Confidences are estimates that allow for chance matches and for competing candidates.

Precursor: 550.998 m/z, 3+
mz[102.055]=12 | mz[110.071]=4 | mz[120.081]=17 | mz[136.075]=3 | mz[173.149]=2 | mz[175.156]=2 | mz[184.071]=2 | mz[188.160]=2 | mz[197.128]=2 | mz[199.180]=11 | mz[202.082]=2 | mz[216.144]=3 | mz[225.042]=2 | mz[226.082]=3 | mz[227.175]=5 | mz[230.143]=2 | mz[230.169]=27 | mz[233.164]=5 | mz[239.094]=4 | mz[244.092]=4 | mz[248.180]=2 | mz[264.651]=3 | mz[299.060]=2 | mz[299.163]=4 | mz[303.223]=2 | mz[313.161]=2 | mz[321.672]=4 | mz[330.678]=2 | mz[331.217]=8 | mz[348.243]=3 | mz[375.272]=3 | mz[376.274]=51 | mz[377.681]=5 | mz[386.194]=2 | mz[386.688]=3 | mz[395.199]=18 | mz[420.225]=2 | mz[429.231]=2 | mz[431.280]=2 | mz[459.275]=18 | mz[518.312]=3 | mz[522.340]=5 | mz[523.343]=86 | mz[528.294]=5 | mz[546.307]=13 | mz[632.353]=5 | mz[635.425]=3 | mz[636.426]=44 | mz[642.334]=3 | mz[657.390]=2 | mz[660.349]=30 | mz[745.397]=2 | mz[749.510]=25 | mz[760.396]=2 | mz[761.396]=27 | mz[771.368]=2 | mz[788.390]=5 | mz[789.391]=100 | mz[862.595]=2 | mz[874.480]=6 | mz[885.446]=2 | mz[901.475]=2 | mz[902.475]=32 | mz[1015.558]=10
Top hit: (+229.16)-TQSNEILLFK(+229.16)
Reliability: firm
Mods: a TMT 6/10/11-plex tag on the N-terminus and a TMT 6/10/11-plex tag on K10; Matched intensity: 83%; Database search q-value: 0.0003; Source protein: Pentraxin family member (CRP, A0ABI7XJI2); Residues: 75-84; Protein's organism: Felis catus; Neutral mass: 1649.972 Da
Fragment assignments:
102.055 → imm. E
120.081 → imm. F
184.071 → int. SN-H2O
199.180 → int. IL-CO
202.082 → int. SN
226.082 → int. NE-H2O
227.175 → int. IL
230.169 → whole tag
244.092 → int. NE
303.223 → a(1)
331.217 → b(1)
376.274 → y(1)
431.280 → a(2)
459.275 → b(2)
518.312 → a(3)
523.343 → y(2)
528.294 → b(3)-H2O
546.307 → b(3)
632.353 → a(4)
636.426 → y(3)
642.334 → b(4)-H2O
660.349 → b(4)
749.510 → y(4)
761.396 → a(5)
789.391 → b(5)
862.595 → y(5)
874.480 → a(6)
885.446 → b(6)-NH3
902.475 → b(6)
1015.558 → b(7)

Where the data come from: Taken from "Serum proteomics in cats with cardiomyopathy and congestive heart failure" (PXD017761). Source organism: Felis catus. Sample details: material: serum. Digested with trypsin. Spectra from Q Exactive.